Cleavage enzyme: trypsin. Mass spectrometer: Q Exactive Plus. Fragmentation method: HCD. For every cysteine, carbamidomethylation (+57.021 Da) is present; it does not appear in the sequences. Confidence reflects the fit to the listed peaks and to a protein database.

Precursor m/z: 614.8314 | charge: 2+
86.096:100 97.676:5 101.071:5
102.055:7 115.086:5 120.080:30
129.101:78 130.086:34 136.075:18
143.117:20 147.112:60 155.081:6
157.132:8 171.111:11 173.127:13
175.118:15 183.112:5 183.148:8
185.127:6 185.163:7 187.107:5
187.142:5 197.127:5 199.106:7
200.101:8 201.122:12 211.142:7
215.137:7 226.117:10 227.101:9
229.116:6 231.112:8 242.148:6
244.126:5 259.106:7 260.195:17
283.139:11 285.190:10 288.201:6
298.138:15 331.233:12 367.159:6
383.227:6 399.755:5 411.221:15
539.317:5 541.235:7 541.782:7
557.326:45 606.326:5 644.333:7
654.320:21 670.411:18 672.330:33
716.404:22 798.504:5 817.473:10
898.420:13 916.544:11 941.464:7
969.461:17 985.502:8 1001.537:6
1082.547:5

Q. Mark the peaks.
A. y1 (147.112), y2 (260.195), y3 (331.233), y5 (557.326), y6 (670.411), y7 (798.504), y7(2+) (399.755), b2 (259.106), b6 (672.330), b8 (898.420), b9 (969.461), b10 (1082.547), b10(2+) (541.782), y1-H2O (129.101), y1-NH3 (130.086), y5-H2O (539.317), b5-H2O (541.235), b6-H2O (654.320), a2 (231.112), a6 (644.333), a9 (941.464), internal-AI-CO (157.132), internal-LP-CO (183.148), internal-AI (185.127), internal-PE-CO (199.106), internal-LP (211.142), internal-PE (227.101), internal-DK (244.126), internal-PEA (298.138), internal-LPEA (411.221), imm L/I (86.096), imm Q (101.071), imm E (102.055), imm F (120.080)

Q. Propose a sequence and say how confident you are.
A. [Gln->pyro-Glu]-QFGDKLPEAIK
Match confidence: almost certain

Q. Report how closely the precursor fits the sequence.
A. The calculated m/z is 614.8322, so the error is -1.4 ppm.

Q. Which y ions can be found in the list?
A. y1, y2, y3, y5, y6 and y7.

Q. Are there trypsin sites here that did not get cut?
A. The sequence shows 1: after K5.